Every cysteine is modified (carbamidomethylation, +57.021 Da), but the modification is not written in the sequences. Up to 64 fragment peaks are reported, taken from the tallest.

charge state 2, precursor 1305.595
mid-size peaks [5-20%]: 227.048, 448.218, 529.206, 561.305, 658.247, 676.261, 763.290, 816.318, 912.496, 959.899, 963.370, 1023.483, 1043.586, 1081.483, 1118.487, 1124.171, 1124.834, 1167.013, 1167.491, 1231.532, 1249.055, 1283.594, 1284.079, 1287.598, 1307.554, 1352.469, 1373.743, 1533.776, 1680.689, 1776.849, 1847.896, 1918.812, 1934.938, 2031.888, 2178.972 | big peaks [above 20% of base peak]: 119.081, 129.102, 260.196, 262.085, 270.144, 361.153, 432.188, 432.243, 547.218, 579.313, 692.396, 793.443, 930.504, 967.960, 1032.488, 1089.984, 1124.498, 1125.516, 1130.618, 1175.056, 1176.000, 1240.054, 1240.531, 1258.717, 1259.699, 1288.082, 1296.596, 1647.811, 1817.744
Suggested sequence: TCVADESAENCDKSLHTLFGDKL (99%)
Theoretical neutral mass: 2609.1738 Da
Explained intensity: 79%
Backbone bonds with an ion: 21 of 22
Observed mass: 2609.175 Da
Order not shown by the fragments: T1-C2
Fragment assignments:
260.20 y2
432.24 y4
579.31 y5
692.40 y6
793.44 y7
930.50 y8
1043.59 y9
1130.62 y10
1258.72 y11
1373.74 y12
1533.78 y13
1647.81 y14
1776.85 y15
1847.90 y16
1934.94 y17
967.96 y17++
1032.49 y18++
1125.52 y20++
1175.06 y21++
262.09 b2
361.15 b3
432.19 b4
547.22 b5
676.26 b6
763.29 b7
963.37 b9
1352.47 b12
1680.69 b15
1817.74 b16
1918.81 b17
959.90 b17++
2031.89 b18
1089.98 b19++
1118.49 b20++
1176.00 b21++
1240.05 b22++
561.31 y5-H2O
912.50 y8-H2O
1023.48 y18-H2O++
529.21 b5-H2O
658.25 b6-H2O
816.32 b8-H2O
1167.49 b21-NH3++
1231.53 b22-NH3++
1296.60 precursor-H2O++
448.22 internal-FGDK

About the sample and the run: The sample analysed here came from Homo sapiens. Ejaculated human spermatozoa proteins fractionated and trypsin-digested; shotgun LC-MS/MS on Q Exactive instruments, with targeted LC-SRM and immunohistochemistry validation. Experimental condition: material: ejaculated spermatozoa. Ion dissociation was performed by HCD.